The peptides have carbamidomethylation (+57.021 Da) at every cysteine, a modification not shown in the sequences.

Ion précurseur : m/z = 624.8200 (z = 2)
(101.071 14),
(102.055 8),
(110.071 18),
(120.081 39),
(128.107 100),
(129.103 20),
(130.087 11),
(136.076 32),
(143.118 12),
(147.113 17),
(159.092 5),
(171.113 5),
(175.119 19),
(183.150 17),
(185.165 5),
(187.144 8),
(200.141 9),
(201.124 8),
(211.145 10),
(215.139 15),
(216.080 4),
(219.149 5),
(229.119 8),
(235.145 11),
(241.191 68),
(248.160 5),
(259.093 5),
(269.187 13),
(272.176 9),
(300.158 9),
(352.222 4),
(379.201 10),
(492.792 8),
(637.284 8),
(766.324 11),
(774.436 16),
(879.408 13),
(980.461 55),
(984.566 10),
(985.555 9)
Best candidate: (ac)-LITLEEEMTK
Conf.: 99%
Precursor error: -5.2 ppm; Intensity explained: 57%; Cleavages seen: 7 of 9; Protein: Protein disulfide-isomerase (P4HB, P07237); Protein positions: 317-326; Observed mass: 1247.625 Da
Matched peaks: y1 +K (147.113), y2 +T (248.160), y3 +M (379.201), y5 +EE (637.284), y6 +E (766.324), y7 +L (879.408), y8 +T (980.461), b2 +(ac)-LI (269.187), y1-H2O (129.103), y1-NH3 (130.087), b3-H2O (352.222), a1 (128.107), a2 (241.191), internal IT-CO (187.144), internal IT (215.139), internal EE (259.093), immonium E (102.055)

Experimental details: The sample material stems from Homo sapiens. Cells lysed in SDS buffer, briefly run on NuPAGE gel, in-gel trypsin digestion; nanoACQUITY UPLC BEH C18 245 min gradient, Q Exactive Plus or HF, top-20 DDA; MaxQuant LFQ. Sample details: strain: OVISE; material: cultured cells; genotype: ARID1A mutant with tet-inducible wild-type ARID1A; treatment: vehicle (DMSO); time: 96 h; medium: RPMI 1640 with 10% fetal calf serum. Digestion of the proteins employed trypsin. Fragmented by HCD.